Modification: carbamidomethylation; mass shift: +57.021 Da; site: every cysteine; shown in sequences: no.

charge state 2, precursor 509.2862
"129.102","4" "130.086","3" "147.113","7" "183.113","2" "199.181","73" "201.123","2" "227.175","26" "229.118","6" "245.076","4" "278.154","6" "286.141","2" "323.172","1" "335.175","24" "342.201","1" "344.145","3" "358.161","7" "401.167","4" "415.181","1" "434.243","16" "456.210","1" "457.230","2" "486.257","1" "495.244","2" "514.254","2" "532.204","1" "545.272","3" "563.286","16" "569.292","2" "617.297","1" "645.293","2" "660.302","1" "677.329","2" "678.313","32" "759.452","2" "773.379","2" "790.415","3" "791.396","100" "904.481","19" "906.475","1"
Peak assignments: y1-H2O = 129.102 | y1-NH3 = 130.086 | y1 = 147.113 | a2 = 199.181 | int(LD-CO) = 201.123 | b2 = 227.175 | int(LD) = 229.118 | int(DQ(+0.98)) = 245.076 | y2 = 278.154 | int(Q(+0.98)VG) = 286.141 | y3 = 335.175 | int(LLD) = 342.201 | int(DQ(+0.98)V) = 344.145 | int(LDQ(+0.98)) = 358.161 | int(DQ(+0.98)VG) = 401.167 | y4 = 434.243 | int(LDQ(+0.98)V) = 457.230 | y5 = 563.286 | y6-H2O = 660.302 | y6 = 678.313 | y7-H2O = 773.379 | y7 = 791.396 | y8 = 904.481
What it could be: {"LLLDQ(+0.98)VGMK": 0.99}
Chemical formula: C45H80N10O14S | Monoisotopic mass: 1016.5576 Da | Explained intensity: 93% | Cleavages seen: 8 of 8 | Protein match: Natural cytotoxicity triggering receptor 3 ligand 1 (NCR3LG1, Q68D85) | Protein positions: 147-155 | Protein's organism: Homo sapiens | Residues the ladder does not order: none

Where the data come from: The sample under study is from Homo sapiens. The peptides result from digestion with trypsin. Precursors were fragmented using HCD.